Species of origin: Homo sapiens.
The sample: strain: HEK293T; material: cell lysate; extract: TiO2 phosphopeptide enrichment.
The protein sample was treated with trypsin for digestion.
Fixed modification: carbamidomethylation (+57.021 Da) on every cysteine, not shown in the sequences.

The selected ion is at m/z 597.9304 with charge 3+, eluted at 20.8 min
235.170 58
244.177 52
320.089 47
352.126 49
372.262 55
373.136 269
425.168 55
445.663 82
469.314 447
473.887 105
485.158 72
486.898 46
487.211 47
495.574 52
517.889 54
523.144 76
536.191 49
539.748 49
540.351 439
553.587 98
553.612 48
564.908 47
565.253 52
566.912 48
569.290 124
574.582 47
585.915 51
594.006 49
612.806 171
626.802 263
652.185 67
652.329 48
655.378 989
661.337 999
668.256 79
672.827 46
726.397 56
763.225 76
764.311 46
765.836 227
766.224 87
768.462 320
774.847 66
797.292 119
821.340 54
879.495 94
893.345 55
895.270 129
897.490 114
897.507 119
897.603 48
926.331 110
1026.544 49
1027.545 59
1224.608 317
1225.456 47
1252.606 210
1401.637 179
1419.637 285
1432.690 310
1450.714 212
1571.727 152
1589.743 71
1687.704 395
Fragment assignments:
| m/z | ion |
|---|---|
| 372.262 | y3+ |
| 469.314 | y4+ |
| 540.351 | y5+ |
| 655.378 | y6+ |
| 768.462 | y7+ |
| 897.507 | y8+ |
| 1026.544 | y9+ |
| 1419.637 | y12+ |
| 473.887 | y12+++ |
| 774.847 | y13++ |
| 373.136 | b3+ |
| 766.224 | b6+ |
| 895.270 | b7+ |
| 879.495 | y8-H2O+ |
| 569.290 | y10-H2O++ |
| 1224.608 | y11-H3PO4+ |
| 612.806 | y11-H3PO4++ |
| 1401.637 | y12-H2O+ |
| 661.337 | y12-H3PO4++ |
| 1450.714 | y13-H3PO4+ |
| 765.836 | y13-H2O++ |
| 668.256 | b6-H3PO4+ |
| 797.292 | b7-H3PO4+ |
| 926.331 | b8-H3PO4+ |
| 523.144 | EEPS(ph) internal |
| 652.185 | PS(ph)EEE internal |
| 1027.545 | y9+ isotope |
Matches: {"NEEPS(ph)EEEIDAPKPK": "99%"}
Mods: phosphorylation on S5; Formula: C72H115N18O33P; Taxon: Homo sapiens; Neutral mass: 1790.769 Da; Residues the ladder does not order: N1-E2, P4-E6, K13-K15